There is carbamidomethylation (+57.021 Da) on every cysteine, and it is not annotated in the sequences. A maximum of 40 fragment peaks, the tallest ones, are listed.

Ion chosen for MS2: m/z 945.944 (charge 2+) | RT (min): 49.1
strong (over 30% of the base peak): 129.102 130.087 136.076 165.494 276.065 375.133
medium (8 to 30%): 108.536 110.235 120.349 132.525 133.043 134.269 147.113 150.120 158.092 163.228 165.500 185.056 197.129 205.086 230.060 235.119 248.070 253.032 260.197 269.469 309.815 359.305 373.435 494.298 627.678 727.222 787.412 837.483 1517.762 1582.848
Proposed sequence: CDVNGQNEHPVFAYLK
P(correct): 90%
Modifications: only the fixed ones | Formula: C83H123N23O26S | Calculated monoisotopic mass: 1889.8730 Da | Intensity explained: 56% | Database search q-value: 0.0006 | From protein: Glutathione peroxidase 2 (Gpx2, Q9JHC0) | Residues: 105-120 | Organism: Mus musculus | Observed mass: 1889.873 Da
Matched peaks: 147.113 [y1], 260.197 [y2], 494.298 [y4], 837.483 [y7], 276.065 [b2], 375.133 [b3], 129.102 [y1-H2O], 130.087 [y1-NH3], 133.043 [a1], 248.070 [a2], 197.129 [internal PV], 235.119 [internal HP], 136.076 [Y immonium]

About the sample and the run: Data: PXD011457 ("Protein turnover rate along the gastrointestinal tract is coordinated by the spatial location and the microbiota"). Organism(s): Mus musculus. Protease for the digest: trypsin. Fragment ions were generated by HCD.